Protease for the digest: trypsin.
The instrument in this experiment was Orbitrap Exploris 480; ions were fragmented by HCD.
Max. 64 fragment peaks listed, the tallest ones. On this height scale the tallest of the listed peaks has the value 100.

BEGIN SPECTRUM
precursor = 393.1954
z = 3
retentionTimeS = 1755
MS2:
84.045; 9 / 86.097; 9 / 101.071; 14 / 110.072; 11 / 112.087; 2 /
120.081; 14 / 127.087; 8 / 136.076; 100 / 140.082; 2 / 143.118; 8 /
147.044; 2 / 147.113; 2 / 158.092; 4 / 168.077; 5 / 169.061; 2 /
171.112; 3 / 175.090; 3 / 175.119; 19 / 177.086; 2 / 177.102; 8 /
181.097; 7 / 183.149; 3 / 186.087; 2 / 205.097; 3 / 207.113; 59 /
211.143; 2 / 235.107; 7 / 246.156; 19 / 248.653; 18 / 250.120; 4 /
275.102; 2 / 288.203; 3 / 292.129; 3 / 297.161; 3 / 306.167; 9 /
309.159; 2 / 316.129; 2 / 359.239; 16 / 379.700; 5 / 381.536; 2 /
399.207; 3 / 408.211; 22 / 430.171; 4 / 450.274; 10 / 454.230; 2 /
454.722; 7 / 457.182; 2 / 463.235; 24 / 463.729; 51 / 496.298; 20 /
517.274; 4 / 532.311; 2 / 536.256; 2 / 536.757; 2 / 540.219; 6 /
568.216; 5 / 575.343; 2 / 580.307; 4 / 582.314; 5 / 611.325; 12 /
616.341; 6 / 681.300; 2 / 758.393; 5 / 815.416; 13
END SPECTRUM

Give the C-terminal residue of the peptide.
R, arginine.

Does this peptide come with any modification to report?
No.

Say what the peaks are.
Imm-Q-17 84.045
Imm-L/I 86.097
Imm-Q 101.071
Imm-H 110.072
Imm-R-17 112.087
Imm-F 120.081
Imm-Y 136.076
y(1)-17 158.092
y(1) 175.119
internal-GF-28 177.102
internal-QG 186.087
internal-GF 205.097
a(2) 207.113
b(2) 235.107
y(2) 246.156
y(4)^2 248.653
internal-YQ 292.129
y(5)-18^2 297.161
y(5)^2 306.167
y(3) 359.239
y(6)^2 379.700
y(7)-18^2 399.207
y(7)^2 408.211
internal-GFDH 457.182
y(8)-18^2 463.235
y(8)-17^2 463.729
y(4) 496.298
y(5) 611.325
y(6) 758.393
y(7) 815.416

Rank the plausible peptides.
AYQGFDHIAR (prob. 99%)

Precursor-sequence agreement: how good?
Calculated m/z 393.1965 implies an error of -2.7 ppm.

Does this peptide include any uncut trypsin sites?
Zero missed sites.

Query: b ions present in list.
b2.